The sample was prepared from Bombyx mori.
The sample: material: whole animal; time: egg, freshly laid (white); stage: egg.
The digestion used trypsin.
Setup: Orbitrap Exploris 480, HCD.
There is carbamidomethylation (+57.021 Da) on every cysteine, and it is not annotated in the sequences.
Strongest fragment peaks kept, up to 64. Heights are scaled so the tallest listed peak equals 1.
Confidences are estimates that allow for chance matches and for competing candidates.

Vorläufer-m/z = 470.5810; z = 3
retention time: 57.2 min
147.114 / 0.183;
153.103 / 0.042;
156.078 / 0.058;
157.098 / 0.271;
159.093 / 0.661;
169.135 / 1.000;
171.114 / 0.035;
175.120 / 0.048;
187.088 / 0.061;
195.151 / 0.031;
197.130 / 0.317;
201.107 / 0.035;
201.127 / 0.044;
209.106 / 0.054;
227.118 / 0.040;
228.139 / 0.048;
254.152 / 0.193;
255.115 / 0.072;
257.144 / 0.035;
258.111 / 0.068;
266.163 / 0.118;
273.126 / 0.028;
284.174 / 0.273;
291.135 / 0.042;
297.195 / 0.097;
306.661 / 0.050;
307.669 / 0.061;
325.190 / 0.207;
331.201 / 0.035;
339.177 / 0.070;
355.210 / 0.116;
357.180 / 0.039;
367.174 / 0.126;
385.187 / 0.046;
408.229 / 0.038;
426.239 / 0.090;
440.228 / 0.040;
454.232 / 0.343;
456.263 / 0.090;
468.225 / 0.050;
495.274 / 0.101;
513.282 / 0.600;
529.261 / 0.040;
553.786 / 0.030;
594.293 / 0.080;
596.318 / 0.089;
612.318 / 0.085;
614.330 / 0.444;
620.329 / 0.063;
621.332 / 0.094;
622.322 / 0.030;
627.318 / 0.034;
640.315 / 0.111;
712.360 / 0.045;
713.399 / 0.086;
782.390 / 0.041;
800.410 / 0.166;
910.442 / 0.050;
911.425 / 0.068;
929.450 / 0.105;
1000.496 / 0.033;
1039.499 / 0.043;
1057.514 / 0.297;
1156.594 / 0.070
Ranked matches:
1) GVPVGAEWTGTAHK (almost certain, 99%)
PTMs: none
Calculated monoisotopic mass: 1408.7099 Da
Explained intensity: 77%
Bonds covered: 12 of 13
Observed mass: 1408.721 Da
Cleavage: one end was not made by the enzyme
Labelled peaks:
int. VP-28	169.135
W immonium	159.093
y5	513.282
y6	614.330
int. PVGAE	454.232
int. VP	197.130
y10	1057.514
y2	284.174
b2	157.098
int. PVGA	325.190
b3	254.152
y1	147.114
y7	800.410
int. GTAH	367.174
y2-18	266.163
y3	355.210
int. PVGAEW	640.315
y8	929.450
y5-18	495.274
y4	456.263
y6-18	596.318
int. GAE	258.111
y6(2+)	307.669
int. AH	209.106
y10-18	1039.499
y10(2+)	529.261
int. VGAE	357.180
y5(2+)	257.144
y12(2+)	627.318
y9	1000.496